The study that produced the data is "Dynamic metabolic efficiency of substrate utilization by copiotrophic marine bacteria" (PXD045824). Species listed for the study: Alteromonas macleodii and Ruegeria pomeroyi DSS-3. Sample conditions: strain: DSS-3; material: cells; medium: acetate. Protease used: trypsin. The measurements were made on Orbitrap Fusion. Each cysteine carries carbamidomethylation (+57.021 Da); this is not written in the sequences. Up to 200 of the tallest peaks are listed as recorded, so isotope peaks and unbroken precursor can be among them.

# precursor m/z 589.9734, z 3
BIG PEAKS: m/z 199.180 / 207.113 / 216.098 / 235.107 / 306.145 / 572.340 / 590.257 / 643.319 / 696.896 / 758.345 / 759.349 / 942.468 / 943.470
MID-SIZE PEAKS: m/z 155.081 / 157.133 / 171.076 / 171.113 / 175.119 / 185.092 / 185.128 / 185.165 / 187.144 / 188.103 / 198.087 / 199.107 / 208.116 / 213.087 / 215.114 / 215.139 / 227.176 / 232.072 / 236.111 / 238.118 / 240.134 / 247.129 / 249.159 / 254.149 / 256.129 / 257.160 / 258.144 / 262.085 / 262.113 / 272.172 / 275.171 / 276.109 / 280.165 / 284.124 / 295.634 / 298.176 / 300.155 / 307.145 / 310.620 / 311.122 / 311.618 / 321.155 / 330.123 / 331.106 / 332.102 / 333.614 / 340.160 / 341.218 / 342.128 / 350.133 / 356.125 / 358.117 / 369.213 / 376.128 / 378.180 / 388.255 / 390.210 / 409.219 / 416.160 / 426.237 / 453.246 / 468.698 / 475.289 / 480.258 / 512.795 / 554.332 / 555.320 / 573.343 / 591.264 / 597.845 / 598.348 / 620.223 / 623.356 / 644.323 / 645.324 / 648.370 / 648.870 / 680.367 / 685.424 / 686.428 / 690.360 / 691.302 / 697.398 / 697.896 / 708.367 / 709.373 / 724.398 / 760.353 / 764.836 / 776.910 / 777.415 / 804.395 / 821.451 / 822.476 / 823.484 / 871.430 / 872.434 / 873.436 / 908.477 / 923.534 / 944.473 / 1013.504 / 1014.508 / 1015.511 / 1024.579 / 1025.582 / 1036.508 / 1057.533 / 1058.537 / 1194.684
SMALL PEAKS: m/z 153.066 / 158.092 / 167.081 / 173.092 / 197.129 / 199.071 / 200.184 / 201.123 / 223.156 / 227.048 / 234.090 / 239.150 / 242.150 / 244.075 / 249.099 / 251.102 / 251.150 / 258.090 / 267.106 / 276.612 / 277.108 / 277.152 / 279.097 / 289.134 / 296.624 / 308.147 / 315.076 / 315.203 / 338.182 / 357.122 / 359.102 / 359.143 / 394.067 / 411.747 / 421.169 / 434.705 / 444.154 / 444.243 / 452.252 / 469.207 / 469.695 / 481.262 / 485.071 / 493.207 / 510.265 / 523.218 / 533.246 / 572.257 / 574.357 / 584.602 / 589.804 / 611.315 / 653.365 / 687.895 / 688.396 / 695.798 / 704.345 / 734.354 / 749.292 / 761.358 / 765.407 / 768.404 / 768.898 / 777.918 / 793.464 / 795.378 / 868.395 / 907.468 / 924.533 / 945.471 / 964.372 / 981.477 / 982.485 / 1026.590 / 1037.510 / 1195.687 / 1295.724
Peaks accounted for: 275.171 (y2); 388.255 (y3); 475.289 (y4); 572.340 (y5); 685.424 (y6); 822.476 (y7); 411.747 (y7++); 923.534 (y8); 1024.579 (y9); 512.795 (y9++); 1194.684 (y11); 597.845 (y11++); 1295.724 (y12); 648.370 (y12++); 696.896 (y13++); 776.910 (y14++); 216.098 (b2); 376.128 (b3); 257.160 (y2-H2O); 258.144 (y2-NH3); 554.332 (y5-H2O); 687.895 (y13-H2O++); 768.404 (y14-NH3++); 198.087 (b2-H2O); 199.071 (b2-NH3); 358.117 (b3-H2O); 359.102 (b3-NH3); 533.246 (b10-H2O++); 188.103 (a2); 238.118 (int(PTG-H2O)); 256.129 (int(PTG)); 280.165 (int(IPS-H2O)); 298.176 (int(IPS)); 340.160 (int(TTH)); 369.213 (int(PTGI)); 416.160 (int(CPTG)); 426.237 (int(PSLQ)); 453.246 (int(ITTH)); 573.343 (y5 isotope); 598.348 (y11++ isotope); 648.870 (y12++ isotope); 686.428 (y6 isotope); 688.396 (y13-H2O++ isotope); 697.398 (y13++ isotope); 697.896 (y13++ 2nd isotope); 777.415 (y14++ isotope); 777.918 (y14++ 2nd isotope); 823.484 (y7 isotope); 924.533 (y8 isotope); 1025.582 (y9 isotope); 1026.590 (y9 2nd isotope); 1195.687 (y11 isotope)
Proposed sequence: NTCPTGITTHIPSLQK
Confidence: 0.99
Chemical formula: C75H126N22O25S
Calculated monoisotopic mass: 1766.8985 Da
Explained intensity: 31%
From protein: Glutamate synthase family protein (SPO3272, Q5LND9)
Protein's organism: Ruegeria pomeroyi